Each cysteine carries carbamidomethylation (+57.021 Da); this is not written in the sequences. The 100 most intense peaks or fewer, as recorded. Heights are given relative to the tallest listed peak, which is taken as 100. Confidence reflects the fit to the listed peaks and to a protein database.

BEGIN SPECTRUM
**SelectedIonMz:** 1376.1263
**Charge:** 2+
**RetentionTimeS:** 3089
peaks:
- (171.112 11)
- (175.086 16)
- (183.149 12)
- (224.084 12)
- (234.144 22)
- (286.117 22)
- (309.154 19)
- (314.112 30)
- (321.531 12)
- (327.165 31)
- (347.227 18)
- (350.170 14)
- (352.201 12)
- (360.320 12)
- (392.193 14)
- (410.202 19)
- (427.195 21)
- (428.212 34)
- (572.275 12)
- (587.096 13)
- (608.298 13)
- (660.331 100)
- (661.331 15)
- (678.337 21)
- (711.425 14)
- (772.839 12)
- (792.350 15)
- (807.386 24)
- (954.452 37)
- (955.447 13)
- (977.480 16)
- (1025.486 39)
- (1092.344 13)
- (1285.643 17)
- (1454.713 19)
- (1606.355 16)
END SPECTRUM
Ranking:
1. TPTQWSNNFFENLFAFEW(ox)ELSK, probability 40%
Fragment annotation: [(660.331, "y5-H2O"), (1025.486, "y8"), (954.452, "y7"), (428.212, "b4"), (327.165, "internal PTQ"), (807.386, "y6"), (234.144, "y2"), (678.337, "y5"), (309.154, "internal PTQ-H2O"), (410.202, "b4-H2O"), (347.227, "y3"), (1285.643, "y10"), (661.331, "y5-H2O+i"), (955.447, "y7+i"), (171.112, "a2")]

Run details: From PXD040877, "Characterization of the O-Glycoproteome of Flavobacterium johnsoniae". organism=Flavobacterium johnsoniae UW101. Sample details: strain: UW101; material: soluble fraction; extract: SDS-PAGE gel bands, trypsin digest. Protein cleavage by trypsin. Data were collected on Orbitrap Fusion Lumos.